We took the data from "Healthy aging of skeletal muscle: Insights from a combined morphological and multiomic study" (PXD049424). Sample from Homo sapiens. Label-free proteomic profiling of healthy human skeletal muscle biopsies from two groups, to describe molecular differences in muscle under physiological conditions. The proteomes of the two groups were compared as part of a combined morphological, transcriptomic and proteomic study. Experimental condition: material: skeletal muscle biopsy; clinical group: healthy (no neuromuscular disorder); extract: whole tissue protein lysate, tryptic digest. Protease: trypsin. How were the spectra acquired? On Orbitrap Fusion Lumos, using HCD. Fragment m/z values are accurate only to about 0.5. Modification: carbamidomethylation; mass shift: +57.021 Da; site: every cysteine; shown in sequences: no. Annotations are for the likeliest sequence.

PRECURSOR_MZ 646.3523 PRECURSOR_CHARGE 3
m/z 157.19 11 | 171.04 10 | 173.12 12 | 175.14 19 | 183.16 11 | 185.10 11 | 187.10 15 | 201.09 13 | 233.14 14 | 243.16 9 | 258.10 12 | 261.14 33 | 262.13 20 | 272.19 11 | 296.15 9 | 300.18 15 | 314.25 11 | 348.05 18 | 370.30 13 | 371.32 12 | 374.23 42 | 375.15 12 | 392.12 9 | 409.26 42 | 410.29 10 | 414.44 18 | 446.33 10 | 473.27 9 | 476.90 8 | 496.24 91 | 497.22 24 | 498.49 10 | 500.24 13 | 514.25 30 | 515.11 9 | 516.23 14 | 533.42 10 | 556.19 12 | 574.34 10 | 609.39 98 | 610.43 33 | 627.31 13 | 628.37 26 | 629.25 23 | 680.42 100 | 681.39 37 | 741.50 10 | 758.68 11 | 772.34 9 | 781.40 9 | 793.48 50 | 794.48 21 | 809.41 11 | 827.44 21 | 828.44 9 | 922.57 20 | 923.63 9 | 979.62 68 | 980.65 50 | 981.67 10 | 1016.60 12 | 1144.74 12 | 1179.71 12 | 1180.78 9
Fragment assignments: 680.42 is y6 | 609.39 is y5 | 496.24 is y4 | 979.62 is y9 | 793.48 is y7 | 980.65 is y9 13C | 409.26 is y3 | 374.23 is b3 | 681.39 is y6 13C | 610.43 is y5 13C | 261.14 is b2 | 497.22 is y4 13C | 794.48 is y7 13C | 827.44 is b8-H2O | 922.57 is y8 | 175.14 is y1 | 233.14 is a2 | 627.31 is b6-H2O | 1144.74 is b11 | 375.15 is b3 13C | 1179.71 is y11 | 157.19 is y1-H2O | 410.29 is y3 13C | 574.34 is b5 | 1180.78 is y11 13C | 923.63 is y8 13C | 828.44 is b8-H2O 13C | 243.16 is b2-H2O
Best candidate: MELLSALSLGELALSFSR - confident
Explained intensity: 65%
Bond coverage: 12 of 17
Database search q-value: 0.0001
Source protein: Trimeric intracellular cation channel type A (TMEM38A, Q9H6F2)
Order not shown by the fragments: M1-E2, L4-S5, A6-L7, S8-L9, F16-S17